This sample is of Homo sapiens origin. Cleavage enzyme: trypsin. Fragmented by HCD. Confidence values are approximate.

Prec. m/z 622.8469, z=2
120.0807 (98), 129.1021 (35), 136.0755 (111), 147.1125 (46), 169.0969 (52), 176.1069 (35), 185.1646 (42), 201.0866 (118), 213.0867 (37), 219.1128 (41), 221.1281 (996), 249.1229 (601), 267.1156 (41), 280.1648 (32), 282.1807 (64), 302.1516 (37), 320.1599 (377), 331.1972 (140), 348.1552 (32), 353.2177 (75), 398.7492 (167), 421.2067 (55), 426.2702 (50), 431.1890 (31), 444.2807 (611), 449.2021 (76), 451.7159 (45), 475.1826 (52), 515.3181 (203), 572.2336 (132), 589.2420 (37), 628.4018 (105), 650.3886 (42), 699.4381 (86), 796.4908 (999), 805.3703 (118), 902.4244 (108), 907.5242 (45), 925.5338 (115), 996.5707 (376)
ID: TFAEPALAPSLK, firm
Mods: none
Elemental formula: C58H93N13O17
Precursor error: -1.6 ppm
Intensity explained: 85%
Backbone bonds with an ion: 8 of 11
From protein: E3 ubiquitin-protein ligase TRIM62 (TRIM62, Q9BVG3)
Organism: Homo sapiens
Residues whose order the peaks leave open: T1-F2, P9-L11
Interpreted peaks:
147.11,y1 +K
444.28,y4 +PSL
515.32,y5 +A
628.40,y6 +L
699.44,y7 +A
796.49,y8 +P
398.75,y8(2+)
925.53,y9 +E
996.57,y10 +A
249.12,b2 +TF
320.16,b3 +A
449.20,b4 +E
129.10,y1-H2O
426.27,y4-H2O
907.52,y9-H2O
302.15,b3-H2O
431.19,b4-H2O
221.13,a2
421.21,a4
169.10,PA internal
201.09,AE internal
219.11,FA internal
282.18,PAL internal
348.16,FAE internal
353.22,PALA internal
120.08,immonium F